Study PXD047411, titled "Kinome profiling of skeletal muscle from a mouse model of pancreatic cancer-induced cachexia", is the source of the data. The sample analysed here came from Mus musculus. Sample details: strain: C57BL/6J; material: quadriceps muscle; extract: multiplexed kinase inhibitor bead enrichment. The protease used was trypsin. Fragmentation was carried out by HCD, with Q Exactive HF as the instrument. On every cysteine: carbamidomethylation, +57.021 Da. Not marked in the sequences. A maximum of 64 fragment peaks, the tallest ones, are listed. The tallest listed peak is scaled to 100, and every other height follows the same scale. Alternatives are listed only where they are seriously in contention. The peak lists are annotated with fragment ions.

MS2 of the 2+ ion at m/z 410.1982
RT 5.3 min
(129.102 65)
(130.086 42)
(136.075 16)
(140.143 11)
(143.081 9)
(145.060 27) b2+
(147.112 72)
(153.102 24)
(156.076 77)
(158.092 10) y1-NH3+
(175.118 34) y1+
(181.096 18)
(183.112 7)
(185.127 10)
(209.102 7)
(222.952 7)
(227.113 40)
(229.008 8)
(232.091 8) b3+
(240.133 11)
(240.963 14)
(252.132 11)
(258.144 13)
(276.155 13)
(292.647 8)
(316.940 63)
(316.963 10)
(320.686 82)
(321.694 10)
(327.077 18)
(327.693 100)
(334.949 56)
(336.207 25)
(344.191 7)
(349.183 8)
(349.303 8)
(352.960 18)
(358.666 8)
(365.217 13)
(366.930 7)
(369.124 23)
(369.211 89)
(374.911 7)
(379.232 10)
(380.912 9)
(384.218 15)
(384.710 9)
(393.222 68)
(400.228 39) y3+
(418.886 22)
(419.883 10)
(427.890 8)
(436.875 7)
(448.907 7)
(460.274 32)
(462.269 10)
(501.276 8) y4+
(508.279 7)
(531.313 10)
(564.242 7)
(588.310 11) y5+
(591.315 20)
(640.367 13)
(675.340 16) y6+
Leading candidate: SGSSTPQR (very likely, 90%)
PTMs: none
Formula: C31H54N12O14
Monoisotopic mass: 818.3882 Da
Mass error: -7.8 ppm
Share of listed intensity explained: 10%
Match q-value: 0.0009
Protein: 5'-AMP-activated protein kinase catalytic subunit alpha-2 (Prkaa2, Q8BRK8)
Residues: 481-488
Taxon: Mus musculus
Order not fixed by the main ion series: S1-G2, P6-Q7